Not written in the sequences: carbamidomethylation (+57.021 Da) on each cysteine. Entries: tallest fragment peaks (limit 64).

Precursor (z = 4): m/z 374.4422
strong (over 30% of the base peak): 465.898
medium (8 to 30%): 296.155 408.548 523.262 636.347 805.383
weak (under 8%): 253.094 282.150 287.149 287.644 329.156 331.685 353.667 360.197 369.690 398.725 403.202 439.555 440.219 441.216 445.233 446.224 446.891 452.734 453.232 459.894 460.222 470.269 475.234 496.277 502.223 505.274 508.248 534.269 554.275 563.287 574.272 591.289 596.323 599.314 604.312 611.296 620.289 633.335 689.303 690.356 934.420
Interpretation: VGDRYVVDEMRR
P(correct): 99%
Runners-up: none close
Modifications: none
Formula: C62H103N21O20S
Error: -0.8 ppm
Matched intensity: 64%
Cleavages seen: 8 of 11
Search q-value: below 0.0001
Protein match: Phosphoglucosamine mutase (glmM, Q1D498)
Position in protein: 317-328
Residues the ladder does not order: E9-R12
Assigned peaks: [(465.898, "y11+++"), (296.155, "y4++"), (408.548, "y9+++"), (403.202, "y6++"), (446.891, "y10+++"), (534.269, "y8++"), (452.734, "b8++"), (591.289, "b5"), (689.303, "y5-NH3"), (353.667, "y5++"), (508.248, "b9-H2O++"), (690.356, "b6"), (287.149, "y4-H2O++"), (329.156, "int GDR"), (287.644, "y4-NH3++"), (445.233, "y3-NH3")]

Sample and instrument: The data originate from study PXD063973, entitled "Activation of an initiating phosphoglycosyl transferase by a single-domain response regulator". Material from Myxococcus xanthus DK 1622 was analysed. Recorded for this sample: strain: DK1622 background; material: cells. Peptides were produced with trypsin as the protease. The peptide ions were fragmented by HCD; the mass spectrometer was Orbitrap Exploris 480.